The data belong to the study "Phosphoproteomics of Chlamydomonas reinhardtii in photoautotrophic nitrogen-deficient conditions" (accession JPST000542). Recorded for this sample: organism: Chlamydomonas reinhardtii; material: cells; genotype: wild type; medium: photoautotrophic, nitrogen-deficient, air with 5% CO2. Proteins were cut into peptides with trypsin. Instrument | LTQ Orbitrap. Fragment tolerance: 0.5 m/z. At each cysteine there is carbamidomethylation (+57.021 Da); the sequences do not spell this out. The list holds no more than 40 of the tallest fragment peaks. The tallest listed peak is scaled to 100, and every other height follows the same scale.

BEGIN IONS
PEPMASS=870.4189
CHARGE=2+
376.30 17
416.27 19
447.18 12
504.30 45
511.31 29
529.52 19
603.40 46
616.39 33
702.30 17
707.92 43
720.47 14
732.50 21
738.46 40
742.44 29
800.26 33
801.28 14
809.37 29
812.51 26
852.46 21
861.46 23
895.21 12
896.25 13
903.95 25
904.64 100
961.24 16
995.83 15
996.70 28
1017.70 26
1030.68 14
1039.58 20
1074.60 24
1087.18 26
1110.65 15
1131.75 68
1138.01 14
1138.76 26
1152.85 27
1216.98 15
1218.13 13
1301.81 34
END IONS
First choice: S[Phospho]ASLGLGGLATEVGASGGR 65% / SAS[Phospho]LGLGGLATEVGASGGR 30%
These differ only in where the modification sits.
Measured neutral mass: 1738.823 Da
Annotation, taking the likeliest candidate:
376.30 y_4
447.18 y_5
504.30 y_6
511.31 b_6-H3PO4
603.40 y_7
707.92 y_16 2+
732.50 y_8
738.46 b_9-H3PO4
809.37 b_10-H3PO4
861.46 precursor-H2O 2+
904.64 y_10
1017.70 y_11
1039.58 b_12-H3PO4
1074.60 y_12
1131.75 y_13
1138.76 b_13-H3PO4
1301.81 y_15